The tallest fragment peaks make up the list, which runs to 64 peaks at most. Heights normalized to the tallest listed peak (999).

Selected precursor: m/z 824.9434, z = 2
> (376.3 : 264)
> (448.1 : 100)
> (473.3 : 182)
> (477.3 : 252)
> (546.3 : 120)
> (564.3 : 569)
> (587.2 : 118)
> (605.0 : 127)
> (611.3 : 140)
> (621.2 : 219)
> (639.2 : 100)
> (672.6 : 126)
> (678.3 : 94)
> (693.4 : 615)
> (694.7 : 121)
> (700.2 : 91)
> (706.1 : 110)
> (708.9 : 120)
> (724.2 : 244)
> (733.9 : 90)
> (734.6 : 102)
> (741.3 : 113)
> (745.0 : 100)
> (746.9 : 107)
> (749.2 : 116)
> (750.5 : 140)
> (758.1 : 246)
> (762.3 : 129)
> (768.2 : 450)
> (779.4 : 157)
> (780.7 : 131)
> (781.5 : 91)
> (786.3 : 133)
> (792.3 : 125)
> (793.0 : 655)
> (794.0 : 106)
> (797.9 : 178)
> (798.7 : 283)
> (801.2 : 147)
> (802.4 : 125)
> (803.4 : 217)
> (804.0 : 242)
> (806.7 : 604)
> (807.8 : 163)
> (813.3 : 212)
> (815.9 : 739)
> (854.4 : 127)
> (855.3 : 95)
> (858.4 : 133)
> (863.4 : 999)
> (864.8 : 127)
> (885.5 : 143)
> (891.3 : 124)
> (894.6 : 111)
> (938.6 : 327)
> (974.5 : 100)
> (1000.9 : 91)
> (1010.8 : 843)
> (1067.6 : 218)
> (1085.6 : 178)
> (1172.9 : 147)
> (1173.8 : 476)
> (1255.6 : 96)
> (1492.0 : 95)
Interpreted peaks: y1 = 376.3; y2 = 477.3; y3 = 564.3; y4 = 693.4; y5 = 806.7; y6 = 863.4; y7 = 1010.8; y8 = 1173.8; y10²⁺ = 672.6; b6 = 639.2; b7 = 786.3; b10 = 1085.6; y3-H2O = 546.3; b6-H2O = 621.2; b9-H2O = 938.6; b10-H2O = 1067.6; b12-H2O = 1255.6; p-H2O²⁺ = 815.9; y5 iso1 = 807.8
Ranking: {"FGTGLYFGLESTK[+229.1629]": "99%"}
Elemental formula: C75[13C]4H118N15[15N]O22; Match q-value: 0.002; From protein: PARP (PAPYR_2628, A0ABQ8UUE4); Protein's organism: Paratrimastix pyriformis; Neutral mass: 1647.872 Da

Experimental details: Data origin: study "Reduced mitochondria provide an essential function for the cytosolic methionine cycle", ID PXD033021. The sample comes from Paratrimastix pyriformis. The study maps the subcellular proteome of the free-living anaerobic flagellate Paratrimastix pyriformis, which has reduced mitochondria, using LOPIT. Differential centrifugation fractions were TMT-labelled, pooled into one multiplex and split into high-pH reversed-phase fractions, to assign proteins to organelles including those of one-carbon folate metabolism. Sample conditions: material: cells; tmt channels: differential centrifugation subcellular fractions (LOPIT). Digested with trypsin. These are CID spectra acquired on Orbitrap Fusion. Fragment masses are of low resolution, good to about 0.5 m/z.